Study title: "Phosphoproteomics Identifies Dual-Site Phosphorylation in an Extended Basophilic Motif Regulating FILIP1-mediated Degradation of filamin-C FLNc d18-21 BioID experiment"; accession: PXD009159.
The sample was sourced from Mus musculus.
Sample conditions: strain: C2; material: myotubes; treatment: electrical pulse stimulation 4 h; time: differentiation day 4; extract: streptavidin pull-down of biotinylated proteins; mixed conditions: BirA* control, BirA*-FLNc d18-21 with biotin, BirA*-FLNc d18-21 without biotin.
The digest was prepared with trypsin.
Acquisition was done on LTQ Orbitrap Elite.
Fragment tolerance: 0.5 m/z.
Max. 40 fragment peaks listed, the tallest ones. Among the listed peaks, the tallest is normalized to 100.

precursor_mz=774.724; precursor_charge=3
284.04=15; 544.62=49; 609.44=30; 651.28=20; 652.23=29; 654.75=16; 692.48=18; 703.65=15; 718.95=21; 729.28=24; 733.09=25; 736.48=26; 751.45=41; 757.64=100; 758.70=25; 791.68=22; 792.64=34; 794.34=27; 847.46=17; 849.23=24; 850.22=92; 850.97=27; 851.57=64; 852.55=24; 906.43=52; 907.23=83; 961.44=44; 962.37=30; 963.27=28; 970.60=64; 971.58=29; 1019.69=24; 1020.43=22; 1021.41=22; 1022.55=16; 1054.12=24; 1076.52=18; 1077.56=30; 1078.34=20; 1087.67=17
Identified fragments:
794.34,y6
851.57,y7 +G
1087.67,y9 +VH
651.28,y11^2 +VD
757.64,y13^2 +PD
792.64,y14^2 +A
850.22,y15^2 +N
970.60,y17^2 +QL
1020.43,y18^2 +V
1077.56,y19^2 +D
718.95,y19^3
284.04,b3 +APD
1021.41,b10
736.48,b14^2
609.44,b12-H2O^2
906.43,b9 or y16^2
852.55,y7+i
1022.55,b10+i
Best match: APDVQLNAPDVDVHGPEWNLK[Label:13C(6)15N(2)] (very high)
Elemental formula: C97[13C]6H156N26[15N]2O33; Monoisotopic mass: 2321.1532 Da; Share of listed intensity explained: 52%; From protein: AHNAK nucleoprotein (Ahnak, E9Q616); Organism: Mus musculus; Observed mass: 2321.150 Da